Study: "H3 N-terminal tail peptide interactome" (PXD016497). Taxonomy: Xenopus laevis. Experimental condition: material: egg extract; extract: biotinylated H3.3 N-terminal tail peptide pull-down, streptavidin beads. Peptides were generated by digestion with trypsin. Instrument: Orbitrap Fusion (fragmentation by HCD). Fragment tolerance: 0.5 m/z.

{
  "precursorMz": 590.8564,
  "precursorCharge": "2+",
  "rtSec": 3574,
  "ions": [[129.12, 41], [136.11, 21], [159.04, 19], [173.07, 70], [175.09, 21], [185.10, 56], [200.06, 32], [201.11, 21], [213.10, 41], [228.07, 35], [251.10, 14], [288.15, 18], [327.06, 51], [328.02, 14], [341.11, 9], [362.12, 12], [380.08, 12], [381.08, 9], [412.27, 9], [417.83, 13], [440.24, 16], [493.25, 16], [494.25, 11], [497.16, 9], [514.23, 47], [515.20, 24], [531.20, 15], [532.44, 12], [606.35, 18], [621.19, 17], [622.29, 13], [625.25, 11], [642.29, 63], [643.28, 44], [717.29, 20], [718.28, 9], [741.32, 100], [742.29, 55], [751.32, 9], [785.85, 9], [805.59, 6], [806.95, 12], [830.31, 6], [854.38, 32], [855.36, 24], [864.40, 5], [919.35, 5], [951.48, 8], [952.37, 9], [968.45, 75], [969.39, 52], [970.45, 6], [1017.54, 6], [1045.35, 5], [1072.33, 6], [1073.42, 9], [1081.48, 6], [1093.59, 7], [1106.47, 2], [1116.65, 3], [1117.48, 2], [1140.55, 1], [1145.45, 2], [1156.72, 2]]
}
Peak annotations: y1 at 175.09 | a2 at 185.10 | b2 at 213.10 | y2 at 288.15 | b3 at 327.06 | y6-H2O²⁺ at 362.12 | a4 at 412.27 | b4 at 440.24 | y4-NH3 at 497.16 | y4 at 514.23 | y5-NH3 at 625.25 | y5 at 642.29 | y6 at 741.32 | y6 isotope at 742.29 | y7 at 854.38 | y8-NH3 at 951.48 | y8 at 968.45 | y8 isotope at 969.39 | y9 at 1081.48
Best candidate: VLNIVQPEIR
Conf.: confident
Theoretical neutral mass: 1179.6976 Da
Matched intensity: 51%
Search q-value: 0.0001
Precursor neutral mass: 1179.698 Da
Order not fixed by the main ion series: P7-E8